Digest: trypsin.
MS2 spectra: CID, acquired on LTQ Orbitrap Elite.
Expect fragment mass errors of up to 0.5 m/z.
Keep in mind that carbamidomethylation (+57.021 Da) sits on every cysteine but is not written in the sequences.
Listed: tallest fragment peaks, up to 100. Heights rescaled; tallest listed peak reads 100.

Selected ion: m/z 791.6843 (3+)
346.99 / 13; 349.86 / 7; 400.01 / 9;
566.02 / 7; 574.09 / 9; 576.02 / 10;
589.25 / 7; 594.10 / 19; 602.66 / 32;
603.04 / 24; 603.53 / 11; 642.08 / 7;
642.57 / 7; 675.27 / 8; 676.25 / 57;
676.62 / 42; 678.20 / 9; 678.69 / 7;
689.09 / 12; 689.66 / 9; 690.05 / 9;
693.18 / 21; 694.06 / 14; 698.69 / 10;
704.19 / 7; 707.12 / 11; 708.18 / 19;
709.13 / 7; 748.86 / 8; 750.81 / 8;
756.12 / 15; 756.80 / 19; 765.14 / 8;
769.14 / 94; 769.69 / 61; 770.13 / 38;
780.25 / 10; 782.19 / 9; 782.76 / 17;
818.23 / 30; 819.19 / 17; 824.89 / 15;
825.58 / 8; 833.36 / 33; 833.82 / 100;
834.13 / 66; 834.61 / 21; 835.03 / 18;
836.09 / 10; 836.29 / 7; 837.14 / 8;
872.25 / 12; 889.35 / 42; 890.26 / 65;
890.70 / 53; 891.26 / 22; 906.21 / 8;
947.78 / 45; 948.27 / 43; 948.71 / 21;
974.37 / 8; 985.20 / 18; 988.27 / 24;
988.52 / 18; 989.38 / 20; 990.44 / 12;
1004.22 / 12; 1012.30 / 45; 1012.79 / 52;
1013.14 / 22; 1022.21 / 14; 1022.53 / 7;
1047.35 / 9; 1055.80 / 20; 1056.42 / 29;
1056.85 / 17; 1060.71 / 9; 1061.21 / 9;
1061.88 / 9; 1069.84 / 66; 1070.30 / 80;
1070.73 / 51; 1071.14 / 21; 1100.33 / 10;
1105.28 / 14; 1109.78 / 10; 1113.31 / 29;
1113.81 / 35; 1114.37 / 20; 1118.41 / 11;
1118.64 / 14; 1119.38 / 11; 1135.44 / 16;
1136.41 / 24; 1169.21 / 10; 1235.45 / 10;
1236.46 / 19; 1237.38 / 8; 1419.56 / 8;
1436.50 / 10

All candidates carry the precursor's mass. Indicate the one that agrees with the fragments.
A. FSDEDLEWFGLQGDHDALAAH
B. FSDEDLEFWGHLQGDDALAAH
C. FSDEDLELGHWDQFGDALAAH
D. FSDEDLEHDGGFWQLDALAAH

Candidate A: FSDEDLEWFGLQGDHDALAAH. Ion types: b and y; matched: 19 for A, 16 for B, 13 for C and 14 for D.

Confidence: firm, 99%
Fragment matches:
602.66	y12++
676.25	y13++
707.12	b6
769.14	y14++
818.23	b7-H2O
819.19	b7-H2O M+1
833.82	y15++
836.29	b7
889.35	b15++
890.26	y16++
906.21	y9
947.78	y17++
1012.79	y18++
1022.53	b8
1070.30	y19++
1109.78	b20++
1113.81	y20++